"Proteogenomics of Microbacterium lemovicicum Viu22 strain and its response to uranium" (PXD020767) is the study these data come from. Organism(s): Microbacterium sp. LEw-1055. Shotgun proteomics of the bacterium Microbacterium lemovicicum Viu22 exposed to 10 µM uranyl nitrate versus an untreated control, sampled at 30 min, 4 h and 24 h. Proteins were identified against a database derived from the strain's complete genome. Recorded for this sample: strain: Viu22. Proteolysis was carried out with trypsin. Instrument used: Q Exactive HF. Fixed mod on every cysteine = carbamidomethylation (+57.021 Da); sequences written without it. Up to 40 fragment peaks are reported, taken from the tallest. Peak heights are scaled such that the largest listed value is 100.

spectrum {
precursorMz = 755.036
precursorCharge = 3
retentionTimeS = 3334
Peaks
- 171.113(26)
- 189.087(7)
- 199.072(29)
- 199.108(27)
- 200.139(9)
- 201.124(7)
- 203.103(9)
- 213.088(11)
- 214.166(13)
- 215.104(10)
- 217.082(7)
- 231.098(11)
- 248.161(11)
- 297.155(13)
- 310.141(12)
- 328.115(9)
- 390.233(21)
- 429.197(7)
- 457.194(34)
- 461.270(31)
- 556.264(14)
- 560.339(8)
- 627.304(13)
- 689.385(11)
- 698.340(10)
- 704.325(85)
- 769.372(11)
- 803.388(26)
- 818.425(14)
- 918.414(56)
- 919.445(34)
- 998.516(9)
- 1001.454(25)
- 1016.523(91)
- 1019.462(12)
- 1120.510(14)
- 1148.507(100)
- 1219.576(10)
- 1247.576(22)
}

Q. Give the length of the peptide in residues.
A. 21 residues in total.

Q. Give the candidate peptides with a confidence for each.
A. TRTTEDVDTEVPTEEVAAATK
Confidence: high, 99%

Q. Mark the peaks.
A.
171.113 VA internal
189.087 DT-CO internal
199.072 DT-H2O internal
199.108 PT internal
203.103 TT internal
213.088 TE-H2O internal
215.104 DV internal
217.082 DT internal
231.098 TE internal
248.161 y2
390.233 y4
429.197 EEVA internal
457.194 PTEE internal
461.270 y5
556.264 PTEEV internal
560.339 y6
689.385 y7
704.325 b6
803.388 b7
818.425 y8
918.414 b8
998.516 y10-H2O
1001.454 b9-H2O
1016.523 y10
1019.462 b9
1120.510 a10
1148.507 b10
1219.576 a11
1247.576 b11

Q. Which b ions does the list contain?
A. b6, b7, b8, b9, b10 and b11.